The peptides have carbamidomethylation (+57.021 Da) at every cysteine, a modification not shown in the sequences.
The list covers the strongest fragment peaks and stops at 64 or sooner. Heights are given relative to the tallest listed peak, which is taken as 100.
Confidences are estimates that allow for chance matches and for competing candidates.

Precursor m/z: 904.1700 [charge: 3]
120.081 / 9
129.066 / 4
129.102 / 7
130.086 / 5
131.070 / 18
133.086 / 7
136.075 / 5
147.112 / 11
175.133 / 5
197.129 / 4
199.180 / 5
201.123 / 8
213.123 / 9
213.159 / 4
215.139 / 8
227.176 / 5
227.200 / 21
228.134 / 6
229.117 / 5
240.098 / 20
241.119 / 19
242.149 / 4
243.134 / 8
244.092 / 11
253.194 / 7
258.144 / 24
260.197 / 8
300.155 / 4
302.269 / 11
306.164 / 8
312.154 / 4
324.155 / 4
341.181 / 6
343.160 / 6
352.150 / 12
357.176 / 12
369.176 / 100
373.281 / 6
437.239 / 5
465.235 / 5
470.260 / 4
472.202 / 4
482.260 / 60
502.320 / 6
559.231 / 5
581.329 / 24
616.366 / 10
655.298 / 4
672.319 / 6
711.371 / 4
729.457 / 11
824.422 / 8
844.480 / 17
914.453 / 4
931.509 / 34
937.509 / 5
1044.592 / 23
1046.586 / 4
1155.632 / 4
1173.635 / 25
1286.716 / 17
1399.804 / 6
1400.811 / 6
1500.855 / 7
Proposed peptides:
- IQQLVQ(deam)DIASLTLLEISDLNELLK | 0.40
- IQ(deam)QLVQDIASLTLLEISDLNELLK | 0.30
- IQQ(deam)LVQDIASLTLLEISDLNELLK | 0.25
Protein: Large ribosomal subunit protein bL12m (MRPL12, P52815)
Protein's organism: Homo sapiens
Measured neutral mass: 2709.488 Da
Labelled peaks, assuming the first:
- y1, 147.112
- y2, 260.197
- y3, 373.281
- y4, 502.320
- y5, 616.366
- y6, 729.457
- y7, 844.480
- y8, 931.509
- y9, 1044.592
- y10, 1173.635
- y11, 1286.716
- y12, 1399.804
- y13, 1500.855
- b2, 242.149
- y1-H2O, 129.102
- y1-NH3, 130.086
- y10-H2O, 1155.632
- internal-DIA, 300.155
- internal-DLN, 343.160
- internal-LNE, 357.176
- internal-QLVQ(deam), 470.260
- internal-DLNE, 472.202
- y12 13C, 1400.811

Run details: Source organism: Homo sapiens. Sample details: run type: fraction series; strain: HEK293; material: cells; dose: 250 µg peptide; fraction: 02. Protein cleavage by trypsin. For these spectra the fragmentation method was HCD.